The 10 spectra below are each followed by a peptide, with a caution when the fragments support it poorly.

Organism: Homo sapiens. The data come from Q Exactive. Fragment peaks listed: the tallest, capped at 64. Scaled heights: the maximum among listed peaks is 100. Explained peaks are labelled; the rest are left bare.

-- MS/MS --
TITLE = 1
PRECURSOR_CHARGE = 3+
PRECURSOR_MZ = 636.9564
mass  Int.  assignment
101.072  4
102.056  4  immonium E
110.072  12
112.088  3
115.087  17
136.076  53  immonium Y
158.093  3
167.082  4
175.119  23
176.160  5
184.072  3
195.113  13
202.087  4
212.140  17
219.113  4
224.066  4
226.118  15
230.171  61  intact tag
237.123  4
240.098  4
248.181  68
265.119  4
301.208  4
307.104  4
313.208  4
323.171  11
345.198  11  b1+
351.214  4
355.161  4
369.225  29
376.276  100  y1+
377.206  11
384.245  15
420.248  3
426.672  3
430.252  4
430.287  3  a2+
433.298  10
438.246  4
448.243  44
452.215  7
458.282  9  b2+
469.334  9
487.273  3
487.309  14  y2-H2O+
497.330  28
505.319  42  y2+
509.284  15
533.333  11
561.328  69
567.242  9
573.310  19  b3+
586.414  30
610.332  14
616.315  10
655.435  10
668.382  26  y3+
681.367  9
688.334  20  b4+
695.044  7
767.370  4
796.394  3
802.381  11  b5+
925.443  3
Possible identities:
  (+229.16)-DIDDNS(+79.97)NGTYEK(+229.16) - 80%
  (+229.16)-DIDDNSNGT(+79.97)YEK(+229.16) - 20%
Too few site-determining ions to place the modification firmly.

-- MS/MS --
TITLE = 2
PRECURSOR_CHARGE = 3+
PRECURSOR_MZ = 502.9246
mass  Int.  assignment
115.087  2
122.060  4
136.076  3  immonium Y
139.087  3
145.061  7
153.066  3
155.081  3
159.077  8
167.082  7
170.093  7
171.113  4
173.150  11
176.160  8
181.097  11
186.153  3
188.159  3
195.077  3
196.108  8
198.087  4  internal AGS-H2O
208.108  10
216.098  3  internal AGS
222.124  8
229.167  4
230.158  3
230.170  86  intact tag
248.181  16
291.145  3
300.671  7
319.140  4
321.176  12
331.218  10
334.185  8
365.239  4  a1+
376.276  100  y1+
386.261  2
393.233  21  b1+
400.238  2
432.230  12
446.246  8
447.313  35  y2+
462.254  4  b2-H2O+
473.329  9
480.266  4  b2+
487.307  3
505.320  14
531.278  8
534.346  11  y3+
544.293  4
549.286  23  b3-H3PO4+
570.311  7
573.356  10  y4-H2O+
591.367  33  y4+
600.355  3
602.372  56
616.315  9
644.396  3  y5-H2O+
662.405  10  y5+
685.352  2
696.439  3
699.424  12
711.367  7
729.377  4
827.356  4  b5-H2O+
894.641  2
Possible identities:
  (+229.16)-YSS(+79.97)PTAGSAK(+229.16) - 95%

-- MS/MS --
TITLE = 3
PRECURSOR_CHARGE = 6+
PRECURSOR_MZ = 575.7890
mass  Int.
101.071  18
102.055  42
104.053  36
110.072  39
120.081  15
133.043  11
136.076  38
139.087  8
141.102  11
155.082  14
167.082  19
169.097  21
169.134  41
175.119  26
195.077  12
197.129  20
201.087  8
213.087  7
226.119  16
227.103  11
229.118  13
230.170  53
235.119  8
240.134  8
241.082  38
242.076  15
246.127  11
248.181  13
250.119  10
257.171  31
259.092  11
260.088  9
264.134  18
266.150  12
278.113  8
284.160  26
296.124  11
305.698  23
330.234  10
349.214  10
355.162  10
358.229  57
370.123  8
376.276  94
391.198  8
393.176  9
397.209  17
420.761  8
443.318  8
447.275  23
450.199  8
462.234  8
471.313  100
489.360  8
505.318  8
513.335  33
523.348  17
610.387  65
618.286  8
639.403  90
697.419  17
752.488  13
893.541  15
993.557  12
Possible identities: unidentified

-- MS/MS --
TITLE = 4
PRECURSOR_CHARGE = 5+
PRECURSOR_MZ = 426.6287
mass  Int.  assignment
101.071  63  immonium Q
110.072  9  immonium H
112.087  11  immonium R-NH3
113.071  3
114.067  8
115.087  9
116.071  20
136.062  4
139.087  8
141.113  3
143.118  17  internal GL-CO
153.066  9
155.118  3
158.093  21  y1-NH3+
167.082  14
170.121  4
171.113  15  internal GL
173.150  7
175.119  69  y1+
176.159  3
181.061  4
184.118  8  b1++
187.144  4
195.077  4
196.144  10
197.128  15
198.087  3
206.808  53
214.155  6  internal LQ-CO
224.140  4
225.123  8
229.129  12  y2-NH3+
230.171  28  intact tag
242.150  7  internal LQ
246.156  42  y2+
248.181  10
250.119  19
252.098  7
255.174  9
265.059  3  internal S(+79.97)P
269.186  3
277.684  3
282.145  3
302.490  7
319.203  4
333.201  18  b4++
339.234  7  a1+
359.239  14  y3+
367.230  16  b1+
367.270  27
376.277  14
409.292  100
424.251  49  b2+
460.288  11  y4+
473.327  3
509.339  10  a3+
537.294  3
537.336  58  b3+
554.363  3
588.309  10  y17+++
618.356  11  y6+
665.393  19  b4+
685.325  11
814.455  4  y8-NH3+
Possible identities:
  (+229.16)-HGLQLGAQS(+79.97)PGRGTTLAR - 98%

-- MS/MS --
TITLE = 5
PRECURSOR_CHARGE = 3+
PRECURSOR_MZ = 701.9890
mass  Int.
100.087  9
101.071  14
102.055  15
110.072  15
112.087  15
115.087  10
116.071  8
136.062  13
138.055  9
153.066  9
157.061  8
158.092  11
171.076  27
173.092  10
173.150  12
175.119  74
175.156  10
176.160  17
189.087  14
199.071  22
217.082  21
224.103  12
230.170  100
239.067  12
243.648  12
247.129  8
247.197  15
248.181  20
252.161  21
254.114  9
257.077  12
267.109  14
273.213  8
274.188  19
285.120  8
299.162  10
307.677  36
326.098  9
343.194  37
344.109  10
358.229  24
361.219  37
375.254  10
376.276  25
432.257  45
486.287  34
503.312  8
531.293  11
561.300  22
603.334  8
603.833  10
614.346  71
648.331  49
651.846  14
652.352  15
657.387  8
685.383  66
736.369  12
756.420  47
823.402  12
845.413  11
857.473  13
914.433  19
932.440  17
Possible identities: no peptide assigned

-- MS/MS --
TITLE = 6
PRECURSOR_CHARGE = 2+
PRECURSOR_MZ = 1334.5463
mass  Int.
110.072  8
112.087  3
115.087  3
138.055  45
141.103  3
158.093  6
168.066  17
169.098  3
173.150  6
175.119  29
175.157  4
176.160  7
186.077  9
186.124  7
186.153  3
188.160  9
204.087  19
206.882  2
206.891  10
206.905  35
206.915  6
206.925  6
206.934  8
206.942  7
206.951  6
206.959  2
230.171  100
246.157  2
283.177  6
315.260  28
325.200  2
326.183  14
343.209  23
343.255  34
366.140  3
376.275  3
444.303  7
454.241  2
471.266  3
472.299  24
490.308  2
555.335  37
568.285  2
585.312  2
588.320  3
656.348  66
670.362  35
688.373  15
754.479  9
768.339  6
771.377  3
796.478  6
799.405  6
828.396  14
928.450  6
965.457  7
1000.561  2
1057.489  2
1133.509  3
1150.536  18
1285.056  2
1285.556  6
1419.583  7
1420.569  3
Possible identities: unidentified

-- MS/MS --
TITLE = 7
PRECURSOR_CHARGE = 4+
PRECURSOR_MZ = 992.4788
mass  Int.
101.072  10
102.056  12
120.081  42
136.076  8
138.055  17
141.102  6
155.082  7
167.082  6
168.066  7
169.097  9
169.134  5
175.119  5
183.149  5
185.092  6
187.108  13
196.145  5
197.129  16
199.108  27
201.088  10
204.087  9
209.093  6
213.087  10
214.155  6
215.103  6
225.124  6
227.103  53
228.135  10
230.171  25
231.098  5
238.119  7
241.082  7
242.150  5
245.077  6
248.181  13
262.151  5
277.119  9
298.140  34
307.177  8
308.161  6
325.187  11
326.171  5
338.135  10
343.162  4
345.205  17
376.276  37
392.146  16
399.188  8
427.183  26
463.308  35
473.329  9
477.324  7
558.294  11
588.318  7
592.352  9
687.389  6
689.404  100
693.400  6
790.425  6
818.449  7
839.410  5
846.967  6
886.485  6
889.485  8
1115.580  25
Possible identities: unidentified

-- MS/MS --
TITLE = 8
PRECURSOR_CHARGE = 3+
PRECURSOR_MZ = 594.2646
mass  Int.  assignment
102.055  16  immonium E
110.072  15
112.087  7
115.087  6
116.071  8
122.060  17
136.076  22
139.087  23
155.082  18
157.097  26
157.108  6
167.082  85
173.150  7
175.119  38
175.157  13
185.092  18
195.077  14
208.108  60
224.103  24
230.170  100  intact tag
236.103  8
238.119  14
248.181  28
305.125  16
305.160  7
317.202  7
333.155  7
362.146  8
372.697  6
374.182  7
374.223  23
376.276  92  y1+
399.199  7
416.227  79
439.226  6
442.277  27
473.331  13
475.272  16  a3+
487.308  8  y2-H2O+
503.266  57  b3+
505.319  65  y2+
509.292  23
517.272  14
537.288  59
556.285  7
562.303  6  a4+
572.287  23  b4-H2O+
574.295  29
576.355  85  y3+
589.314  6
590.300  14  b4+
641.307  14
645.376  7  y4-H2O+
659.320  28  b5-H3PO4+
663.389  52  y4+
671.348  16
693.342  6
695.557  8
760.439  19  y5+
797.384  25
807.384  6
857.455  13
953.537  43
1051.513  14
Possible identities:
  (+229.16)-GESSS(+79.97)PS(+79.97)PSAEK(+229.16) - 95%

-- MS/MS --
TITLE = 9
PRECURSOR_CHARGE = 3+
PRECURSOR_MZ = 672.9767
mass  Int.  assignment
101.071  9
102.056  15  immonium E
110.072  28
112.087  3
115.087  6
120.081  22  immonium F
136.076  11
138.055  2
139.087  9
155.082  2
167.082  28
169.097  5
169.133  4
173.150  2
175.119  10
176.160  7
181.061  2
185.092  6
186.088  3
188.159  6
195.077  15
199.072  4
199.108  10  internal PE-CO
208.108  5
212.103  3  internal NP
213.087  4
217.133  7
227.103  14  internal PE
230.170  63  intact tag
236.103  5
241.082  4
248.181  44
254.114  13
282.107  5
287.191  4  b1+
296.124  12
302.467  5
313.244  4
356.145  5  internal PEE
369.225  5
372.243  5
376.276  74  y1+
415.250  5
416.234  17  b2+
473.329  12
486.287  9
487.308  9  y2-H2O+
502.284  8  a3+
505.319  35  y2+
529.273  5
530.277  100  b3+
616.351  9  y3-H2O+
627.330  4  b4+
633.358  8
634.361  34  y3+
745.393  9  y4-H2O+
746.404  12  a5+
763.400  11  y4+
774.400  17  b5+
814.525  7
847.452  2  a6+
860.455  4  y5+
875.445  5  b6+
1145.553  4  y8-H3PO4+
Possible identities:
  (+229.16)-GENPFTDS(+79.97)PEEEK(+229.16) - 98%

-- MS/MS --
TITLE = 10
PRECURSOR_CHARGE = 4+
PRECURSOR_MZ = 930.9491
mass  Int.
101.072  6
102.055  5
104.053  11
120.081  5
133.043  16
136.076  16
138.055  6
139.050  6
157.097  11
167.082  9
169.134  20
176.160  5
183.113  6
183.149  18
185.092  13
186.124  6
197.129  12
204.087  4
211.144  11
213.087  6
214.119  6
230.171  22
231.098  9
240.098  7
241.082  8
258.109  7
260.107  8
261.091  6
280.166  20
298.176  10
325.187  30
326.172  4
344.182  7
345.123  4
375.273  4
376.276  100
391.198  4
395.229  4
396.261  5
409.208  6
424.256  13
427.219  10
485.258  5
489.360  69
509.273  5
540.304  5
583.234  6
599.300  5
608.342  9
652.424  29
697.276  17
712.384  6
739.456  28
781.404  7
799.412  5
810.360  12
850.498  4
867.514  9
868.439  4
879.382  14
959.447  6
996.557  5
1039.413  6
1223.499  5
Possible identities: no peptide assigned